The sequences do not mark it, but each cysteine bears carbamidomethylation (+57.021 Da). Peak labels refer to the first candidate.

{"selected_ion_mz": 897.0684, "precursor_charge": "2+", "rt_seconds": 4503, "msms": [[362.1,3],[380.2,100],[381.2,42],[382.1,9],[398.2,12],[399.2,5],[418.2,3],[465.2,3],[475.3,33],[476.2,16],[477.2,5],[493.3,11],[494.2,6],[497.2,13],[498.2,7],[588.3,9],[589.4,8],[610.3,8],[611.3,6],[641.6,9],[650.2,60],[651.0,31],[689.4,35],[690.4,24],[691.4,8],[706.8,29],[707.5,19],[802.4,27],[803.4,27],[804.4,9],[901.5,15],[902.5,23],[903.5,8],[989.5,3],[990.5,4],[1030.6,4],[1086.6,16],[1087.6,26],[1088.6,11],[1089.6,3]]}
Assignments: [(802.4, "y7-H2O"), (902.5, "b8"), (903.5, "b8 iso1")]
Best match: KKPPPRPTAPKPLLPR
Probability: 90%
Runners-up: none
Molecular formula: C84H145N25O18; Calculated monoisotopic mass: 1792.1199 Da; Precursor mass error: +1.3 ppm; Bond coverage: 1 of 15; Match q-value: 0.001; Protein match: Tyrosine-protein phosphatase non-receptor type 23 (PTPN23, Q9H3S7); Protein positions: 714-729; Organism: Homo sapiens

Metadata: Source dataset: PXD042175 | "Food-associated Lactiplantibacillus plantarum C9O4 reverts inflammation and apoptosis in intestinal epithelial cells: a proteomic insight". The biological source of the sample is Homo sapiens. The study tests whether the food-borne strain Lactiplantibacillus plantarum C9O4 counteracts inflammation in human colonic epithelial NCM460 cells. Cells were left untreated, inflamed with a cytokine cocktail, or pre-treated with C9O4 for 4 h and then inflamed, and label-free proteomics was compared across the three groups in triplicate. The sample: strain: NCM460; material: colonic epithelial cells; treatment: none (untreated); medium: M3Base medium with 10% FBS. Cleaved with trypsin. Which instrument and fragmentation? Orbitrap Fusion and HCD. Fragment m/z values are accurate only to about 0.5.